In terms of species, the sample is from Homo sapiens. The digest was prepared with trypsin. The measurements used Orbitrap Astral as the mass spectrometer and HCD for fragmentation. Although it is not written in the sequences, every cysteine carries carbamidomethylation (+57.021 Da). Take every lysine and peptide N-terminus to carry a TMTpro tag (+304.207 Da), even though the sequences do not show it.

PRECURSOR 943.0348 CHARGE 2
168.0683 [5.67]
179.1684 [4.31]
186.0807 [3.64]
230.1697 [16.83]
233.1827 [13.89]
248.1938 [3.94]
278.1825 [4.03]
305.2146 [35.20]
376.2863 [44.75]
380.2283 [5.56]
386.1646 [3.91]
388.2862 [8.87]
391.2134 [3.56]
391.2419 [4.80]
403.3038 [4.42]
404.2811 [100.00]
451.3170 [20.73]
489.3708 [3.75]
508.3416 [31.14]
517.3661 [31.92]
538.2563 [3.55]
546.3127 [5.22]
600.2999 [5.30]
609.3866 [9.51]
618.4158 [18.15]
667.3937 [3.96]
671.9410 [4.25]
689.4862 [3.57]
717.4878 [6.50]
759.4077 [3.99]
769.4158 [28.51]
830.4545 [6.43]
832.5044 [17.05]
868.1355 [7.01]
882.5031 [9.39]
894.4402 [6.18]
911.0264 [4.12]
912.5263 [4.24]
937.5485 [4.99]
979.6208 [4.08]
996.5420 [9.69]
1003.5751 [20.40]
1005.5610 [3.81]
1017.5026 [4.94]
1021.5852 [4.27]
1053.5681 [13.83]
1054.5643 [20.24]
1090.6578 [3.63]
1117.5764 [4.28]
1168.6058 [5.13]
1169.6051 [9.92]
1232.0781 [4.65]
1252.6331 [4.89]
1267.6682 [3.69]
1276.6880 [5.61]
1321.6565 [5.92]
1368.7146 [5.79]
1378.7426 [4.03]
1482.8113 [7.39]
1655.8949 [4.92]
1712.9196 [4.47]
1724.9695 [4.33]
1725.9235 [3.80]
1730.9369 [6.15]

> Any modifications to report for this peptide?
The answer is no.

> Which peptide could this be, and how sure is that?
VITVDGNICTGK
Confidence in the match: near certain, 99%

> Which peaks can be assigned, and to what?
y(1)	451.3170
y(2)	508.3416
y(3)	609.3866
y(4)	769.4158
y(5)	882.5031
y(6)	996.5420
y(7)	1053.5681
y(8)	1168.6058
y(9)	1267.6682
y(10)	1368.7146
b(1)	404.2811
b(2)	517.3661
b(3)	618.4158
b(4)	717.4878
b(5)	832.5044
b(7)	1003.5751
b(9)	1276.6880
a(1)	376.2863
a(2)	489.3708
a(4)	689.4862
int. VDGN	386.1646
tag ion	305.2146

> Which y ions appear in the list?
y1, y2, y3, y4, y5, y6, y7, y8, y9 and y10.

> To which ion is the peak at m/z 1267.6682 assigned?
m/z 1267.6682 corresponds to y(9), i.e. the last 9 residues (VDGNICTGK), charge 1+.

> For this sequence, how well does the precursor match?
Calculation gives m/z 943.0391, hence an error of -4.5 ppm.